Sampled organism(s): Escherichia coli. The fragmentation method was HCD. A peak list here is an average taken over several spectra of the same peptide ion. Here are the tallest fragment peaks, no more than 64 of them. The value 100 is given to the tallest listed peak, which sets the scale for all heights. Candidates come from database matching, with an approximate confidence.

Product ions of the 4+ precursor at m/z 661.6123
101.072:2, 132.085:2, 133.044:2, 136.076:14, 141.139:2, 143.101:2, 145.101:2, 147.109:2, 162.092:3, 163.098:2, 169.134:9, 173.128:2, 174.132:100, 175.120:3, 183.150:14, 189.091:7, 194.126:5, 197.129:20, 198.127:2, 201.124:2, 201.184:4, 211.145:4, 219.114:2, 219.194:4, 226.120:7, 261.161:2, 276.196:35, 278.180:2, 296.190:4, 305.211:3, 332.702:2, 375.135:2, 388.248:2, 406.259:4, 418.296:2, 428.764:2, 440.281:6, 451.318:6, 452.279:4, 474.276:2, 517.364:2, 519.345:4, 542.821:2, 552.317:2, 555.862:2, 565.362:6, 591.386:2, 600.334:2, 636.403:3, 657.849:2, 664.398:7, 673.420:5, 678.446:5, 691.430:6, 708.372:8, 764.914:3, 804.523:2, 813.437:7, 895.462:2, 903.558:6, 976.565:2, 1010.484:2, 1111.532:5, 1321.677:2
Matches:
* [iTRAQ8plex]-TLATIGDNC[Carbamidomethyl]VDIYPQLNK[iTRAQ8plex] (99%)
PTMs: an iTRAQ 8-plex tag on the N-terminus, carbamidomethylation on C9 and an iTRAQ 8-plex tag on K18; Formula: C102[13C]14H191N29[15N]2O36S; Monoisotopic mass: 2642.4199 Da; From protein: Fructoselysine 6-kinase (frlD, P45543); Position in protein: 3-20; Stretches of unproven order: A3-T4, I5-D7, N8-Y13, P14-Q15
Matched peaks:
- imm(Q), 101.072
- imm(C(cam)), 133.044
- imm(Y), 136.076
- cleaved tag, 305.211
- b1, 406.259
- y1, 451.318
- y5++, 452.279
- b2, 519.345
- y2, 565.362
- b4-H2O, 673.420
- y3, 678.446
- b4, 691.430
- y5, 903.558
- b7, 976.565